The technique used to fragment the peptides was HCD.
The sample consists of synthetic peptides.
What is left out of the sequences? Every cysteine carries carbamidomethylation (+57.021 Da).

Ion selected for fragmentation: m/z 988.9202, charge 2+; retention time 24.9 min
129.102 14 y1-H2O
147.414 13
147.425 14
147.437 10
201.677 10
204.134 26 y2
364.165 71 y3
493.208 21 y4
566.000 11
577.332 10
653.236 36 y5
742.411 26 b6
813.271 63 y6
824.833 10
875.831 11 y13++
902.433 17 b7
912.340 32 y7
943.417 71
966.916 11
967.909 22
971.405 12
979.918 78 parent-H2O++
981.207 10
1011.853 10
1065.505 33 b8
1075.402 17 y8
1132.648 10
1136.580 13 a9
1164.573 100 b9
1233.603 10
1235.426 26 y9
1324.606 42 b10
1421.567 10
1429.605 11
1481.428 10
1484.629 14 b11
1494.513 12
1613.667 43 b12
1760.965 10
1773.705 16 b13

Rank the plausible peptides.
LLTREECYVCCECGK - 99%

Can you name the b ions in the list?
b6, b7, b8, b9, b10, b11, b12 and b13.

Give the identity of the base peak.
m/z 1164.573 = b9; the first 9 residues (LLTREECYV), charge 1+.

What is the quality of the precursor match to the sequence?
Calculation gives m/z 988.9203, hence an error of -0.1 ppm.

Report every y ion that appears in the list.
y2, y3, y4, y5, y6, y7, y8, y9 and y13.